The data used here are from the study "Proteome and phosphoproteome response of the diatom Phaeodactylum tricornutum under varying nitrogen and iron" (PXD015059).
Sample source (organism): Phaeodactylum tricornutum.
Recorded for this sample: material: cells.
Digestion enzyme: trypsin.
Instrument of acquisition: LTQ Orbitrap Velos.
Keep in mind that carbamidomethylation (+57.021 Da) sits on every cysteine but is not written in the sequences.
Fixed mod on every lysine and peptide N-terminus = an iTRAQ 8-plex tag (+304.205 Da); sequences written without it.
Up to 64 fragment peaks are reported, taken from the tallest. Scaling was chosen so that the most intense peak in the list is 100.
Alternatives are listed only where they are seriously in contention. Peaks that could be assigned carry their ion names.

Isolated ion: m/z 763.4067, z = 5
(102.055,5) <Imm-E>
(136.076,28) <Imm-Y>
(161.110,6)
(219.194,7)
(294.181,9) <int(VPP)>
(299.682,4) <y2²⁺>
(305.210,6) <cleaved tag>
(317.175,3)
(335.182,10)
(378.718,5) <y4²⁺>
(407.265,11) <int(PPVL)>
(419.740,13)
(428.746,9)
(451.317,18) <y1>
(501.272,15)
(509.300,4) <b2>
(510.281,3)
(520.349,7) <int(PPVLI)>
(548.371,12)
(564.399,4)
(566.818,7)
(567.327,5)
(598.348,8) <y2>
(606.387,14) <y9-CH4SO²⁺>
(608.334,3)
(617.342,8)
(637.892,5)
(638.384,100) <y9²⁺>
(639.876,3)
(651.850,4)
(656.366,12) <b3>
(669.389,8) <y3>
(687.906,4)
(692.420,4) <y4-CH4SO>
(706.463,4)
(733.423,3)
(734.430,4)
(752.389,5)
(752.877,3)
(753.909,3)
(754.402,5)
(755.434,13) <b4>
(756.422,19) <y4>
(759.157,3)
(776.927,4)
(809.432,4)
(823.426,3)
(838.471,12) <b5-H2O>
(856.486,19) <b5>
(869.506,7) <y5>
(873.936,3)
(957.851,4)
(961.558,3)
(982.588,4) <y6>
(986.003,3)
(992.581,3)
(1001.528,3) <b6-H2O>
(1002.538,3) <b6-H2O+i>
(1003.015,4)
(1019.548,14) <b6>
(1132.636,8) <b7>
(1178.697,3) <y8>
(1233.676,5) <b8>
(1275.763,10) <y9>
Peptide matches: {"GFFVTYLTSNSLESTAEEASVPPVLISAM(+15.99)K": "99%"}
Modified residues: oxidation on M29
Elemental formula: C158[13C]14H274N38[15N]2O54S
Monoisotopic mass: 3812.0055 Da
Bonds covered: 15 of 29
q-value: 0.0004
Protein match: Uncharacterized protein (PTTT1_LOCUS11823, A0A8J9S2T8)
Position in protein: 59-88
Species: Phaeodactylum tricornutum
Neutral mass: 3811.997 Da